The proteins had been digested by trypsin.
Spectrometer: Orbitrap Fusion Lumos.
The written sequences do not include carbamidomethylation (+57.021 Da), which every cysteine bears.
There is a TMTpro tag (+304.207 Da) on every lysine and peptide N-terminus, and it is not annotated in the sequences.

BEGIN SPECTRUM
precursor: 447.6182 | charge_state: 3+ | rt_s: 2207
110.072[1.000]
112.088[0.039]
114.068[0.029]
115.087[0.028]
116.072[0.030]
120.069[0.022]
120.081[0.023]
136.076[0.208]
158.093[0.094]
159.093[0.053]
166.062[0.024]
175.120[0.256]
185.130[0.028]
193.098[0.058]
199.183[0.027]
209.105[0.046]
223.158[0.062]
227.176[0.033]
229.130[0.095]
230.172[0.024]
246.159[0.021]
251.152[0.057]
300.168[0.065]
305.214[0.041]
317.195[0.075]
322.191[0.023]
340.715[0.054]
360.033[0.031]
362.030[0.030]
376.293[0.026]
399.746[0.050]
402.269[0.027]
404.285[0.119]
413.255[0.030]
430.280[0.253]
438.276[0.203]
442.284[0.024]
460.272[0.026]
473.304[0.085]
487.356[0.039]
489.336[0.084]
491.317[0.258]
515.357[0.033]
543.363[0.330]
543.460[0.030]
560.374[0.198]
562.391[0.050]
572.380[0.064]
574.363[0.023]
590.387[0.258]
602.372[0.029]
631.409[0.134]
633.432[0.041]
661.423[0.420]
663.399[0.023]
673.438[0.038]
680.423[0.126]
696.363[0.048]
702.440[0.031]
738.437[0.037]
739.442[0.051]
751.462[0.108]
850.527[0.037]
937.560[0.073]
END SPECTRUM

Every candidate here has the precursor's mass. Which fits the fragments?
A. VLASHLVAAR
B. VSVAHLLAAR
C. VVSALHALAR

B; VSVAHLLAAR.

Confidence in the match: 0.99
Annotated peaks: 175.120 is y1+ | 246.159 is y2+ | 317.195 is y3+ | 430.280 is y4+ | 543.363 is y5+ | 680.423 is y6+ | 340.715 is y6++ | 751.462 is y7+ | 850.527 is y8+ | 937.560 is y9+ | 404.285 is b1+ | 491.317 is b2+ | 590.387 is b3+ | 661.423 is b4+ | 399.746 is b5++ | 158.093 is y1-NH3+ | 229.130 is y2-NH3+ | 300.168 is y3-NH3+ | 413.255 is y4-NH3+ | 663.399 is y6-NH3+ | 473.304 is b2-H2O+ | 572.380 is b3-H2O+ | 376.293 is a1+ | 562.391 is a3+ | 633.432 is a4+ | 185.130 is LA internal | 199.183 is LL-CO internal | 209.105 is AH internal | 223.158 is HL-CO internal | 227.176 is LL internal | 251.152 is HL internal | 322.191 is AHL internal | 110.072 is immonium H | 112.088 is immonium R-NH3 | 305.214 is whole tag